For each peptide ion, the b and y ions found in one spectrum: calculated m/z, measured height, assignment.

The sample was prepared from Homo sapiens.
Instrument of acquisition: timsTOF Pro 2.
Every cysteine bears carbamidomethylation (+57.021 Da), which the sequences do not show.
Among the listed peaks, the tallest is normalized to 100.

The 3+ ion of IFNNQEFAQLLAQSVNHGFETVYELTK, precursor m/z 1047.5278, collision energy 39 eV
Masse 248.160 Int. 39 (y2)
Masse 261.160 Int. 67 (b2)
Masse 375.203 Int. 50 (b3)
Masse 489.246 Int. 30 (b4)
Masse 490.287 Int. 9 (y4)
Masse 617.304 Int. 45 (b5)
Masse 653.350 Int. 23 (y5)
Masse 719.354 Int. 44 (y12^2)
Masse 746.347 Int. 74 (b6)
Masse 812.404 Int. 76 (y14^2)
Masse 876.434 Int. 10 (y15^2)
Masse 893.415 Int. 13 (b7)
Masse 911.952 Int. 30 (y16^2)
Masse 964.452 Int. 22 (b8)
Masse 968.494 Int. 19 (y17^2)
Masse 982.509 Int. 9 (y8)
Masse 1025.036 Int. 66 (y18^2)
Masse 1080.037 Int. 74 (b19^2)
Masse 1089.066 Int. 32 (y19^2)
Masse 1092.511 Int. 9 (b9)
Masse 1124.584 Int. 70 (y20^2)
Masse 1186.599 Int. 9 (y10)
Masse 1198.118 Int. 56 (y21^2)
Masse 1205.595 Int. 10 (b10)
Masse 1262.640 Int. 100 (y22^2)
Masse 1318.679 Int. 46 (b11)
Masse 1326.669 Int. 74 (y23^2)
Masse 1383.690 Int. 42 (y24^2)
Masse 1390.669 Int. 58 (b24^2)
Masse 1440.712 Int. 54 (y25^2)
Masse 1447.211 Int. 60 (b25^2)
Masse 1517.775 Int. 36 (b13)
Masse 1536.769 Int. 56 (y13)

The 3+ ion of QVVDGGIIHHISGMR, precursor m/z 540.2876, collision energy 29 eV
Masse 350.682 Int. 61 (y6^2)
Masse 363.181 Int. 53 (y3)
Masse 419.211 Int. 81 (y7^2)
Masse 450.213 Int. 84 (y4)
Masse 475.753 Int. 48 (y8^2)
Masse 560.806 Int. 53 (y10^2)
Masse 563.297 Int. 91 (y5)
Masse 589.317 Int. 59 (y11^2)
Masse 646.830 Int. 57 (y12^2)
Masse 696.364 Int. 31 (y13^2)
Masse 700.356 Int. 69 (y6)
Masse 837.415 Int. 100 (y7)
Masse 1292.653 Int. 33 (y12)

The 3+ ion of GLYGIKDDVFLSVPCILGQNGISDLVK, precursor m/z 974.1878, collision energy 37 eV
Masse 474.292 Int. 46 (y4)
Masse 504.282 Int. 29 (b5)
Masse 554.787 Int. 40 (b10^2)
Masse 561.324 Int. 12 (y5)
Masse 611.329 Int. 49 (b11^2)
Masse 632.377 Int. 43 (b6)
Masse 654.845 Int. 61 (b12^2)
Masse 704.380 Int. 39 (b13^2)
Masse 731.430 Int. 11 (y7)
Masse 747.404 Int. 14 (b7)
Masse 757.406 Int. 100 (y14^2)
Masse 832.921 Int. 51 (b15^2)
Masse 845.473 Int. 57 (y8)
Masse 850.456 Int. 11 (y16^2)
Masse 862.430 Int. 14 (b8)
Masse 961.499 Int. 13 (b9)
Masse 973.531 Int. 23 (y9)
Masse 1030.553 Int. 61 (y10)
Masse 1108.567 Int. 13 (b10)
Masse 1143.637 Int. 22 (y11)
Masse 1145.093 Int. 46 (y21^2)
Masse 1221.651 Int. 26 (b11)
Masse 1256.721 Int. 23 (y12)
Masse 1281.649 Int. 44 (b24^2)
Masse 1308.683 Int. 50 (b12)
Masse 1387.725 Int. 30 (b26^2)
Masse 1407.752 Int. 60 (b13)
Masse 1513.804 Int. 39 (y14)

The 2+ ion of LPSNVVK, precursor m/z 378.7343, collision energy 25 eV
Masse 246.181 Int. 44 (y2)
Masse 298.176 Int. 51 (b3)
Masse 412.219 Int. 13 (b4)
Masse 459.293 Int. 31 (y4)
Masse 511.287 Int. 46 (b5)
Masse 546.325 Int. 100 (y5)